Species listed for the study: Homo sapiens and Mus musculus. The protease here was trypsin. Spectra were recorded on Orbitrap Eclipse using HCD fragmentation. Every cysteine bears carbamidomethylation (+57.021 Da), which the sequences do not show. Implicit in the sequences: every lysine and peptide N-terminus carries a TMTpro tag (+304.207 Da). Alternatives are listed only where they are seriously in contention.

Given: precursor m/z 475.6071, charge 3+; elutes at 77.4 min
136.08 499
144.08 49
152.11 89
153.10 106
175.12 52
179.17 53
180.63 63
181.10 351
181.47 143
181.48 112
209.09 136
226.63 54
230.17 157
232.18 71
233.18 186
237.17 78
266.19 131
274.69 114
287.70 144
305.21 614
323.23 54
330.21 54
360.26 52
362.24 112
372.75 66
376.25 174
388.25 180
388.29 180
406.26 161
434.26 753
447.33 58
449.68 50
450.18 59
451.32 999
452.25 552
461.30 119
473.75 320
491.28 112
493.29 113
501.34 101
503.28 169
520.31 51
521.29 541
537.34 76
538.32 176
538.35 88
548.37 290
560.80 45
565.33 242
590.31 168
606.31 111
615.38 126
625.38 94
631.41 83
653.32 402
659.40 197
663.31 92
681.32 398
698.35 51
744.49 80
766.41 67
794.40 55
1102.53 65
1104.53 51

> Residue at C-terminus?
Lysine (K).

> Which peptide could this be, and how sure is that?
ESCLT(-h2o)PK
Assignment confidence: fairly high, 90%
Runners-up: nothing close

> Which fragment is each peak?
451.32 y1+; 548.37 y2+; 274.69 y2++; 631.41 y3+; 744.49 y4+; 372.75 y4++; 434.26 b1+; 521.29 b2+; 681.32 b3+; 794.40 b4+; 503.28 b2-H2O+; 663.31 b3-H2O+; 406.26 a1+; 493.29 a2+; 653.32 a3+; 766.41 a4+; 305.21 cleaved tag

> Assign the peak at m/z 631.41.
Assignment for m/z 631.41: y3+, i.e. the last 3 residues (TPK), charge 1+.

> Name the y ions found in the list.
y1, y2, y3 and y4.